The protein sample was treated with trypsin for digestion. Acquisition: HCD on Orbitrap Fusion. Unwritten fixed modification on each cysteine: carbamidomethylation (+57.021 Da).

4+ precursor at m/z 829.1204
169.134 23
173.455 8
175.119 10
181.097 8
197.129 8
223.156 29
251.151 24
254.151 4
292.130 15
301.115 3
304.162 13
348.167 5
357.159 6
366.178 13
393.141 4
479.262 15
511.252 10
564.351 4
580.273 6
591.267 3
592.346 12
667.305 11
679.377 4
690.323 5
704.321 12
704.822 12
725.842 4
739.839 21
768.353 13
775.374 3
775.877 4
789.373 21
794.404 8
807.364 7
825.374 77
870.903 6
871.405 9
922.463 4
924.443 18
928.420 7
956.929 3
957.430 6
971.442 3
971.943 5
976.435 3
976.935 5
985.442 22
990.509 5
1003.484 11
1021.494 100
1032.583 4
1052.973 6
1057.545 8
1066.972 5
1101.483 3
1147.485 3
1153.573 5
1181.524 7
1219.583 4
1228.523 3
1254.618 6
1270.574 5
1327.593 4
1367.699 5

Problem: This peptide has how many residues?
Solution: 29 residues long.

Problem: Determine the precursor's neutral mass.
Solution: Result 3312.452 Da; calc: (m/z − 1.00728) × 4.

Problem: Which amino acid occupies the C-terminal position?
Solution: R = arginine.

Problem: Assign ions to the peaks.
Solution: 175.119 (y1) | 304.162 (y2) | 580.273 (y4) | 667.305 (y5) | 768.353 (y6) | 825.374 (y7) | 924.443 (y8) | 1021.494 (y9) | 511.252 (y9^2) | 1181.524 (y10) | 591.267 (y10^2) | 251.151 (b2) | 366.178 (b3) | 479.262 (b4) | 592.346 (b5) | 679.377 (b6) | 794.404 (b7) | 922.463 (b8) | 1270.574 (b11) | 704.321 (b12^2) | 739.839 (b13^2) | 789.373 (b14^2) | 870.903 (b15^2) | 928.420 (b16^2) | 956.929 (b17^2) | 985.442 (b18^2) | 1066.972 (b19^2) | 807.364 (y7-H2O) | 1003.484 (y9-H2O) | 348.167 (b3-H2O) | 976.435 (b18-H2O^2) | 976.935 (b18-NH3^2) | 223.156 (a2) | 564.351 (a5) | 169.134 (int PV-CO) | 197.129 (int PV) | 254.151 (int PVG) | 357.159 (int CPV) | 393.141 (int YDGG) | 704.822 (b12^2+i) | 871.405 (b15^2+i) | 957.430 (b17^2+i)

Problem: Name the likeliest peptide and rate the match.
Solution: HIDLLSDQTSCHAVYDGGYCPVGTSFEER
Match probability: 99%
Alternative assignments: none
Likely co-fragmented peptide: YQLTYAEDSINLTK, charge 2, m/z 829.92; its peaks: 292.130 (b2) | 990.509 (y9) | 1153.573 (y10) | 1254.618 (y11) | 1367.699 (y12)